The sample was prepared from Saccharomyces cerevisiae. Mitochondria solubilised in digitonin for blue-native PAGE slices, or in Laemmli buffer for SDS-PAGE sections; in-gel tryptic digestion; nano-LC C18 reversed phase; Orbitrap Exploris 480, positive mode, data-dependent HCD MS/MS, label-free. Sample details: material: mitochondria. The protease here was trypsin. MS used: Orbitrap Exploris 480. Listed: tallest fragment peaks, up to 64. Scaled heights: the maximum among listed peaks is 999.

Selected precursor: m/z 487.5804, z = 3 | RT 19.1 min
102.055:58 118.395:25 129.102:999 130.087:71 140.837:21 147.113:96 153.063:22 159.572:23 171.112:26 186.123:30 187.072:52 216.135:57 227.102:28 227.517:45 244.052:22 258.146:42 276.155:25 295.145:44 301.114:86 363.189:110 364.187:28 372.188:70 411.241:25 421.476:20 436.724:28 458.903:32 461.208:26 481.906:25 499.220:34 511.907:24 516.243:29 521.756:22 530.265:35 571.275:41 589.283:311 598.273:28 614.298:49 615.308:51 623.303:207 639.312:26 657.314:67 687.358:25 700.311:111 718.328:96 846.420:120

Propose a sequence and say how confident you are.
SKGENVKEPESEK 99%

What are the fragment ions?
y1-H2O at 129.102, y5 at 589.283, y11 2+ at 623.303, y7 at 846.420, y6-H2O at 700.311, y3 at 363.189, y6 at 718.328, y1 at 147.113, internal-GEN at 301.114, y1-NH3 at 130.087, Imm-E at 102.055, b2 at 216.135, internal-GE at 187.072, b6 at 615.308, y11-H2O 2+ at 614.298, y5 2+ at 295.145, y2-H2O at 258.146, y5-H2O at 571.275, y9 2+ at 530.265, b5-NH3 at 499.220, internal-KG at 186.123, b5 at 516.243, b8 2+ at 436.724, b6-NH3 at 598.273, internal-EP at 227.102, y2 at 276.155, y12 2+ at 687.358, p-NH3 3+ at 481.906, y9-NH3 2+ at 521.756

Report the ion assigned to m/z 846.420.
At m/z 846.420 the ion is y7, which denotes the last 7 residues (KEPESEK), charge 1+.

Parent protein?
Mitochondrial escape protein 2 (YME2, P32843), residues 606 to 618.

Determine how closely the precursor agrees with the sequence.
The calculated m/z comes out at 487.5791, for an error of +2.7 ppm.